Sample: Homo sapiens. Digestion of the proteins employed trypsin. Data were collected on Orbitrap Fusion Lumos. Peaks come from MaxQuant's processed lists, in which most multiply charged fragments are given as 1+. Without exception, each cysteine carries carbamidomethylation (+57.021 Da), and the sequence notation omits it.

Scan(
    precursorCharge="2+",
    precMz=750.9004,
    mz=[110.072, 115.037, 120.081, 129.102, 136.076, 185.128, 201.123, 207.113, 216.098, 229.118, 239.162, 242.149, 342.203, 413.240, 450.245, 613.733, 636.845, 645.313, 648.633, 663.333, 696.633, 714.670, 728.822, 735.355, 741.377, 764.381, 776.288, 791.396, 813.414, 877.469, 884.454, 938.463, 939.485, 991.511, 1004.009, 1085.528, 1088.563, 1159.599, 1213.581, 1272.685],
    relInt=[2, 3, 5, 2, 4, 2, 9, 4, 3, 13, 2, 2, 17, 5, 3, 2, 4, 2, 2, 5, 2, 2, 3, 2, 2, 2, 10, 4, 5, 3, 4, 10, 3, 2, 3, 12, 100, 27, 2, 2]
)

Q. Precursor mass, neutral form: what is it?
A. 1499.786 Da, from (m/z − 1.00728) × 2.

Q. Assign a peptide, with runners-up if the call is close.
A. DILAPNLQWHAGR(+10) (confidence 99%)

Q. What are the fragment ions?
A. 185.13 y1 | 242.15 y2 | 450.25 y4 | 764.38 y6 | 877.47 y7 | 991.51 y8 | 1088.56 y9 | 1159.60 y10 | 1272.69 y11 | 636.85 y11^2+ | 229.12 b2 | 342.20 b3 | 413.24 b4 | 201.12 a2 | 110.07 imm. H